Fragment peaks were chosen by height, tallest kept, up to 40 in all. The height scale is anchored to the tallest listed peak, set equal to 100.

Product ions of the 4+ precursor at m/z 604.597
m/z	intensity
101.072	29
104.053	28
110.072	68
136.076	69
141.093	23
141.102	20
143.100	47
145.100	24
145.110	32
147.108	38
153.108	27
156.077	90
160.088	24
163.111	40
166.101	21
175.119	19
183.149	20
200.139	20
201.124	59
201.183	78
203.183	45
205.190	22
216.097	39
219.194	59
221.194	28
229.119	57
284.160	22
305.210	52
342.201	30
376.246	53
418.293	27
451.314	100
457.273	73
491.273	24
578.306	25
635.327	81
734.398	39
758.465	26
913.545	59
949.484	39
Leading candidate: [iTRAQ8plex]-ASDGVTNLLDIVPDK[iTRAQ8plex]LH
Confidence: probable, 90%
Modifications: an iTRAQ 8-plex tag on the N-terminus and an iTRAQ 8-plex tag on K15; Theoretical neutral mass: 2414.3630 Da; Matched intensity: 38%; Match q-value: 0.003; Protein match: Fructose-1,6-bisphosphatase class 1 (fbp, B0JH56); Position in protein: 303-319; Observed mass: 2414.359 Da; Cleavage: one end was not made by the enzyme; Order taken from the database: S2-D3, T6-N7, L8-V12, P13-L16
Annotation: [(110.072, "H immonium"), (156.077, "y1"), (305.210, "tag ion"), (342.201, "int(LLD)"), (376.246, "b1"), (457.273, "y5++"), (578.306, "b3"), (635.327, "b4"), (734.398, "b5"), (758.465, "int(PDK[iTRAQ8plex]L)"), (913.545, "y5"), (949.484, "b7")]

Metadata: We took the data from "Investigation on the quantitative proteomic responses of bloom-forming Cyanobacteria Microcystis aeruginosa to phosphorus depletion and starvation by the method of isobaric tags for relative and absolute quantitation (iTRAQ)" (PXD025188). This one is from Microcystis aeruginosa. Experimental condition: strain: FACHB-905; material: cells; medium: BG-11 with varied phosphorus; time: 7 days; mixed conditions: phosphorus 5.4 mg/L (2 replicates), 0.054 mg/L (3 replicates), 0 mg/L (3 replicates); fraction: SCX fraction 10. The enzyme used for digestion was trypsin. Spectra from Q Exactive HF, fragmentation method HCD.